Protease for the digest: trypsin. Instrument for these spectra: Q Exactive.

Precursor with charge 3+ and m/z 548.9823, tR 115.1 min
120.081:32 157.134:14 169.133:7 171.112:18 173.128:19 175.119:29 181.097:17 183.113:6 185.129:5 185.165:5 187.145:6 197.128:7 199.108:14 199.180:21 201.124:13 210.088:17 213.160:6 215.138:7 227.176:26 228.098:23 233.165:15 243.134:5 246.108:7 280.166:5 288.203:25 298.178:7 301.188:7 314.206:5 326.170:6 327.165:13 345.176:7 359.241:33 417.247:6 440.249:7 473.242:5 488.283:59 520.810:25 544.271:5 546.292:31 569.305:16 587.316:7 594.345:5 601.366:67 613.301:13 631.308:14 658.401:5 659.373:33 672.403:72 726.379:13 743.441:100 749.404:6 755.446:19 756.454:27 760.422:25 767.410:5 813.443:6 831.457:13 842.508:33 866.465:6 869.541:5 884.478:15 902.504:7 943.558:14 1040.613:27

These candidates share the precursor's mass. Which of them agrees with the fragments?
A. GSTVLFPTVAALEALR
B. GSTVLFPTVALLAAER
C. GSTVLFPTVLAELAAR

A

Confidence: near certain
Matched peaks: 120.081 [imm. F] | 157.134 [int AL-CO] | 171.112 [int VA] | 173.128 [int TV-CO] | 175.119 [y1+] | 181.097 [int PT-H2O] | 183.113 [int TV-H2O] | 185.129 [int AL] | 185.165 [int VL-CO] | 199.108 [int PT] | 201.124 [int TV] | 213.160 [int VL] | 215.138 [int LE-CO] | 228.098 [b3-H2O+] | 243.134 [int LE] | 246.108 [b3+] | 280.166 [int PTV-H2O] | 288.203 [y2+] | 298.178 [int PTV] | 301.188 [y5++] | 314.206 [int TVL] | 327.165 [b4-H2O+] | 345.176 [b4+] | 359.241 [y3+] | 440.249 [b5-H2O+] | 488.283 [y4+] | 520.810 [y10++] | 587.316 [b6-H2O+] | 594.345 [y11++] | 601.366 [y5+] | 672.403 [y6+] | 743.441 [y7+] | 842.508 [y8+] | 884.478 [b9-H2O+] | 902.504 [b9+] | 943.558 [y9+] | 1040.613 [y10+]